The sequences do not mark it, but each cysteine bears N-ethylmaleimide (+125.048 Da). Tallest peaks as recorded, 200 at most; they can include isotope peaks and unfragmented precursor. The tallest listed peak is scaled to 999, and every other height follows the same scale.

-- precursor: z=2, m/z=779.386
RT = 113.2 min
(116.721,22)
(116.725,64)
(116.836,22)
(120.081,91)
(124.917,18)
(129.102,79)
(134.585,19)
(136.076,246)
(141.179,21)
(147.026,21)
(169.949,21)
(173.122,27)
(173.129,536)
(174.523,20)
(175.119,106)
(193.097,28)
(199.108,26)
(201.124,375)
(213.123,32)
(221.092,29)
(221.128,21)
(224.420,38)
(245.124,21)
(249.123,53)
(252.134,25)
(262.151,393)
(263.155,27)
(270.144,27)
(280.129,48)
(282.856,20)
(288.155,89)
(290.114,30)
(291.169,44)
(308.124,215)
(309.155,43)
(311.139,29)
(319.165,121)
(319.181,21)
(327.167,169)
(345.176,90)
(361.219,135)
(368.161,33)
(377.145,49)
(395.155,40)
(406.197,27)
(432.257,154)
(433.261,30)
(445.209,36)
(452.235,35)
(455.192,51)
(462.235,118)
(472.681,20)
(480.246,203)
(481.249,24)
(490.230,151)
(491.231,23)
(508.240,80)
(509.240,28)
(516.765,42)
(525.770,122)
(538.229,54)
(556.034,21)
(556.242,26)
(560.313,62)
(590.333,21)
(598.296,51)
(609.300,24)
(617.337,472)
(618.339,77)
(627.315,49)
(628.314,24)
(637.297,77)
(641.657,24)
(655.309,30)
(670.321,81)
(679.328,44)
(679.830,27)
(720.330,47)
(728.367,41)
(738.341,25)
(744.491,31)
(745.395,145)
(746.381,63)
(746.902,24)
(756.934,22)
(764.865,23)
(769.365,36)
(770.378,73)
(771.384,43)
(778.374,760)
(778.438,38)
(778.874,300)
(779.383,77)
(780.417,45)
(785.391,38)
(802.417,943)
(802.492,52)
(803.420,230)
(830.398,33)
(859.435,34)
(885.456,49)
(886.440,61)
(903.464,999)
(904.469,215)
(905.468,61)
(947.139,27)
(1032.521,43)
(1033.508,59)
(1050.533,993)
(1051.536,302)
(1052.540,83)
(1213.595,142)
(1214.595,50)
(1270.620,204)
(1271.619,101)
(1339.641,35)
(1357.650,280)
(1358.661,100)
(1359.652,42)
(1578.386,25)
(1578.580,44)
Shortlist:
- SLSGYFTGQGQAVSR (confidence 99%)
Modified residues: none
Intensity explained: 78%
Bond coverage: 13 of 14
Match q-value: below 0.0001
Organism: Drosophila melanogaster
Measured neutral mass: 1556.757 Da
Fragment annotation:
y1 175.119
y2 262.151
y3 361.219
y4 432.257
y5 560.313
y6 617.337
y7 745.395
y8 802.417
y9 903.464
y9^2 452.235
y10 1050.533
y10^2 525.770
y11 1213.595
y12 1270.620
y13 1357.650
y13^2 679.328
b2 201.124
b3 288.155
b4 345.176
b5 508.240
b6 655.309
y2-NH3 245.124
y7-NH3 728.367
y8-NH3 785.391
y9-H2O 885.456
y9-NH3 886.440
y10-H2O 1032.521
y10-NH3 1033.508
y10-H2O^2 516.765
y11-H2O^2 598.296
y13-H2O 1339.641
y13-H2O^2 670.321
b3-H2O 270.144
b4-H2O 327.167
b5-H2O 490.230
b6-H2O 637.297
b7-H2O 738.341
a2 173.129
a5 480.246
a6 627.315
p-H2O^2 770.378
p^2 779.383
int GY-CO 193.097
int GY 221.092
int FT-CO 221.128
int FT 249.123
int SGY-H2O 290.114
int SGY 308.124
int YF 311.139
int GYF 368.161
int SGYF 455.192
Imm-F 120.081
Imm-Y 136.076
y2 13C 263.155
y4 13C 433.261
a5 13C 481.249
b5-H2O 13C 491.231
b5 13C 509.240
y6 13C 618.339
a6 13C 628.314
y13^2 13C 679.830
y8 13C 803.420
y9 13C 904.469
y9 13C2 905.468
y10 13C 1051.536
y10 13C2 1052.540
y11 13C 1214.595
y12 13C 1271.619
y13 13C 1358.661

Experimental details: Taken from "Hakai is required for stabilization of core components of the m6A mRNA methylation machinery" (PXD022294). The sample derives from Drosophila melanogaster. Sample conditions: strain: S2R+; material: cells; genotype: control knockdown (lacZ dsRNA). Digested with trypsin. Instrument and fragmentation method: Q Exactive Plus, HCD.